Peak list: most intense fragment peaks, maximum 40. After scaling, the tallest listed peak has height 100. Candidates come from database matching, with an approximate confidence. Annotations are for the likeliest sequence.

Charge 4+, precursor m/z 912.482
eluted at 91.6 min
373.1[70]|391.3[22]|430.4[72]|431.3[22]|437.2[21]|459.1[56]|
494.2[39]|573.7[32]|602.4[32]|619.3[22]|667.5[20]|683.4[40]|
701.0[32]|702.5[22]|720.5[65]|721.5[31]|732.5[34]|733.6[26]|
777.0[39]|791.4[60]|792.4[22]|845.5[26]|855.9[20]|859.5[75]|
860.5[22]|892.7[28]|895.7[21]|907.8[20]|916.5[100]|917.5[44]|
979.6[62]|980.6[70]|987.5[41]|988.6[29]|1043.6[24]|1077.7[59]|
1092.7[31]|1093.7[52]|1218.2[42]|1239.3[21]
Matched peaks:
y5 602.4
y8 +GPC[Carbamidomethyl] 916.5
y9 +A 987.5
y7++ or b9++ 430.4
y7 or b9 859.5
y8 isotope 917.5
y9 isotope 988.6
Match: PETAQTSGSVVQTGGVAFANHLPLALIAGPC[Carbamidomethyl]QLEGR (60%)
Observed mass: 3645.899 Da

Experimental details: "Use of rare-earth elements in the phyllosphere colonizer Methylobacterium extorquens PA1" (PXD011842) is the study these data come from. Source species: Methylorubrum extorquens PA1. The sample: strain: PA1; material: bacterial cells. The proteins underwent trypsin digestion. Fragmentation: HCD; instrument: Orbitrap Fusion. Expect fragment mass errors of up to 0.5 m/z.